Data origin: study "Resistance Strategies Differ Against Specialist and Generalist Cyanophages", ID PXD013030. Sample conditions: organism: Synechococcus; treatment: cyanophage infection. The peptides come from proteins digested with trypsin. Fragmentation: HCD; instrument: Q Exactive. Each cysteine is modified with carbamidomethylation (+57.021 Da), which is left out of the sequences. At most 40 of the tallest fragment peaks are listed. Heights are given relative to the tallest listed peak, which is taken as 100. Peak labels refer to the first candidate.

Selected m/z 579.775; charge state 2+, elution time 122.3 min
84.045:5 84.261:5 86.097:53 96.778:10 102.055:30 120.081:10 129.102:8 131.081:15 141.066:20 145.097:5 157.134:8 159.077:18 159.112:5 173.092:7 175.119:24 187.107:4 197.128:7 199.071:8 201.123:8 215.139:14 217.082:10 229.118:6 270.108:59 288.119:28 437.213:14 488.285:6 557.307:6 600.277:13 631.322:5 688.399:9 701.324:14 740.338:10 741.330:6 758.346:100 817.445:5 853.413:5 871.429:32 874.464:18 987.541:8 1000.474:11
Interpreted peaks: 175.119 -> y1, 437.213 -> y3, 600.277 -> y4, 701.324 -> y5, 758.346 -> y6, 871.429 -> y7, 1000.474 -> y8, 159.077 -> b2, 288.119 -> b3, 740.338 -> y6-18, 853.413 -> y7-18, 141.066 -> b2-18, 270.108 -> b3-18, 131.081 -> a2, 199.071 -> internal SE-18, 217.082 -> internal SE, 84.045 -> Imm-E-18, 86.097 -> Imm-L/I, 102.055 -> Imm-E, 120.081 -> Imm-F
Top candidate: ASEIGTYFDR
Reliability: 99%
Calculated monoisotopic mass: 1157.5353 Da; Backbone bonds with an ion: 7 of 9; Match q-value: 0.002; Order not shown by the fragments: A1-S2, F8-D9